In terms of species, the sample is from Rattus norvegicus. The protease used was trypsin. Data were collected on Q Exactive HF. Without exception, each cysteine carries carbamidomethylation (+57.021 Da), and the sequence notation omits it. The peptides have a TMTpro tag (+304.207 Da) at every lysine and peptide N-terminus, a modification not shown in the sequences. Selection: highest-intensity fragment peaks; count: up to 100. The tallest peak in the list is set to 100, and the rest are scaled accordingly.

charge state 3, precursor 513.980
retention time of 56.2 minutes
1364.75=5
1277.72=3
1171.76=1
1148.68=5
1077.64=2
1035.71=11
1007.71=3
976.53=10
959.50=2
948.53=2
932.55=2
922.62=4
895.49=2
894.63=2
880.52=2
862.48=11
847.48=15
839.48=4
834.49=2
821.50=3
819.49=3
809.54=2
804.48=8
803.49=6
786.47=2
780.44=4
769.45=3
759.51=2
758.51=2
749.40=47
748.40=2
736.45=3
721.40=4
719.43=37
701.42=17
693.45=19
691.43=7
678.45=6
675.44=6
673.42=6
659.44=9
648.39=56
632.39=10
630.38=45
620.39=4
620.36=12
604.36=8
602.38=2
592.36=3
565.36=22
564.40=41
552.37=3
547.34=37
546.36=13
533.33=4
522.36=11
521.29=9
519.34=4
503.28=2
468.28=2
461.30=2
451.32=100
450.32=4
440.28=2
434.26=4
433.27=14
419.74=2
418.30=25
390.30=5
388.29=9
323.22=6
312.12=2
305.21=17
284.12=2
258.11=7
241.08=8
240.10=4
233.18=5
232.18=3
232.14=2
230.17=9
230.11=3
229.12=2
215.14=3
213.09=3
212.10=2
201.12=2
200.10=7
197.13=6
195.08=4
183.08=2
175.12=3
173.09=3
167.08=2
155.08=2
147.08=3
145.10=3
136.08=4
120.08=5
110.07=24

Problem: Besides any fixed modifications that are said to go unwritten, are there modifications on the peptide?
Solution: No reportable modification.

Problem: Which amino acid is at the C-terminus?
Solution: Lysine, written K.

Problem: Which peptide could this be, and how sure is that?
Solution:
- LETAQELK (0.99)

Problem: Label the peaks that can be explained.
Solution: 145.10: internal TA-CO, 155.08: internal TA-H2O, 173.09: internal TA, 200.10: internal AQ, 230.11: internal QE-CO, 240.10: internal QE-H2O, 258.11: internal QE, 305.21: whole tag, 390.30: a1, 418.30: b1, 451.32: y1, 519.34: a2, 547.34: b2, 564.40: y2, 620.39: a3, 630.38: b3-H2O, 648.39: b3, 675.44: y3-H2O, 691.43: a4, 693.45: y3, 701.42: b4-H2O, 719.43: b4, 803.49: y4-H2O, 804.48: y4-NH3, 819.49: a5, 821.50: y4, 847.48: b5, 948.53: a6, 959.50: b6-NH3, 976.53: b6

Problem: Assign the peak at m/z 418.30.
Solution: The ion b1 gives the peak at m/z 418.30; it corresponds to the first residue (L), charge 1+.